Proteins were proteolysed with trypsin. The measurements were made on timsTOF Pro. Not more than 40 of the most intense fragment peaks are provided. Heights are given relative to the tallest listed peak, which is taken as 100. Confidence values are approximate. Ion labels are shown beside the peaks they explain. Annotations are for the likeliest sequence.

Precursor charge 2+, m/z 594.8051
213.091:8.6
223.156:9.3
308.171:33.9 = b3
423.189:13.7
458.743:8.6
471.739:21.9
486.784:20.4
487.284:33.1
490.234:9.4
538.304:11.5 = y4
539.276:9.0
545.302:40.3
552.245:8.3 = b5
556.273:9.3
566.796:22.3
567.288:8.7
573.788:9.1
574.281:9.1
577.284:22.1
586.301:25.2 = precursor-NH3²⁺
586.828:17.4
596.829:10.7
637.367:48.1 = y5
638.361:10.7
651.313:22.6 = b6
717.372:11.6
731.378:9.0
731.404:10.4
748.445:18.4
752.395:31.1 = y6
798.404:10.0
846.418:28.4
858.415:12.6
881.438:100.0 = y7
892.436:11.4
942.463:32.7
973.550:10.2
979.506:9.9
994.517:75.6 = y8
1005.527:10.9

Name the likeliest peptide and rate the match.
GHIEDVYISR (prob. 99%)

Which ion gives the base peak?
The peak at m/z 881.438 belongs to y7, i.e. the last 7 residues (EDVYISR), charge 1+.

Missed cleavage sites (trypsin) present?
No site was missed.